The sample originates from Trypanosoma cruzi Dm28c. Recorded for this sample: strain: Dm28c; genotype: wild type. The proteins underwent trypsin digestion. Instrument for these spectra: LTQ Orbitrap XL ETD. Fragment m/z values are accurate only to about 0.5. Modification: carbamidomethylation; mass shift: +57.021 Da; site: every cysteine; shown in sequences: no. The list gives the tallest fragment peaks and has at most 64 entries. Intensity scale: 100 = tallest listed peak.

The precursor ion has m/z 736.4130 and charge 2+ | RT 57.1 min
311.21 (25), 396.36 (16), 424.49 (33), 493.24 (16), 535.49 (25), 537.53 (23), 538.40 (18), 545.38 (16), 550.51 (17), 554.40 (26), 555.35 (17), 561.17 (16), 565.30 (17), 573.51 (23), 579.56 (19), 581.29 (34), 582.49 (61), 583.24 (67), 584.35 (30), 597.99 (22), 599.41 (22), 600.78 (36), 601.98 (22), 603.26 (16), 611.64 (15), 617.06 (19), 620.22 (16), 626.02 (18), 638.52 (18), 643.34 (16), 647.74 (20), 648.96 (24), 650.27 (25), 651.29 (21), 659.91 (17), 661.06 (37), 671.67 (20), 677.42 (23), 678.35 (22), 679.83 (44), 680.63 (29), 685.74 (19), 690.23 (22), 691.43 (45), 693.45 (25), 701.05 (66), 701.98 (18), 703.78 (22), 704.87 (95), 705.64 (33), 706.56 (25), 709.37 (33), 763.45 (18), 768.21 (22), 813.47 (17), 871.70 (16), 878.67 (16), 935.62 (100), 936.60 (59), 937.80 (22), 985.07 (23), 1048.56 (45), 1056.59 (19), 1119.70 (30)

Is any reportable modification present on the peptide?
Yes, record oxidation on M11.

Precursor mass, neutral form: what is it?
1470.811 Da, obtained as 2 × (m/z − 1.00728).

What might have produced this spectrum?
LPAAALGDIVM[Oxidation]ASVK
Estimated confidence: secure
Competing matches: none

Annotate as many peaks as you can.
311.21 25 unknown
396.36 16 a5
424.49 33 b5
493.24 16 unknown
535.49 25 unknown
537.53 23 b6
538.40 18 unknown
545.38 16 unknown
550.51 17 unknown
554.40 26 unknown
555.35 17 unknown
561.17 16 unknown
565.30 17 unknown
573.51 23 unknown
579.56 19 unknown
581.29 34 unknown
582.49 61 unknown
583.24 67 unknown
584.35 30 unknown
597.99 22 unknown
599.41 22 unknown
600.78 36 unknown
601.98 22 unknown
603.26 16 unknown
611.64 15 unknown
617.06 19 unknown
620.22 16 unknown
626.02 18 unknown
638.52 18 unknown
643.34 16 unknown
647.74 20 unknown
648.96 24 unknown
650.27 25 y6
651.29 21 unknown
659.91 17 unknown
661.06 37 unknown
671.67 20 unknown
677.42 23 unknown
678.35 22 unknown
679.83 44 y14^2+
680.63 29 unknown
685.74 19 unknown
690.23 22 unknown
691.43 45 b8-H2O
693.45 25 unknown
701.05 66 unknown
701.98 18 unknown
703.78 22 unknown
704.87 95 unknown
705.64 33 unknown
706.56 25 unknown
709.37 33 b8
763.45 18 y7
768.21 22 unknown
813.47 17 unknown
871.70 16 unknown
878.67 16 y8
935.62 100 y9
936.60 59 y9 13C
937.80 22 unknown
985.07 23 unknown
1048.56 45 y10
1056.59 19 unknown
1119.70 30 y11

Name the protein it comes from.
Large ribosomal subunit protein uL14 (RPL23, Q94776), residues 51 to 65; it is shared, with other genes numbering 1.

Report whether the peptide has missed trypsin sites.
Zero missed sites.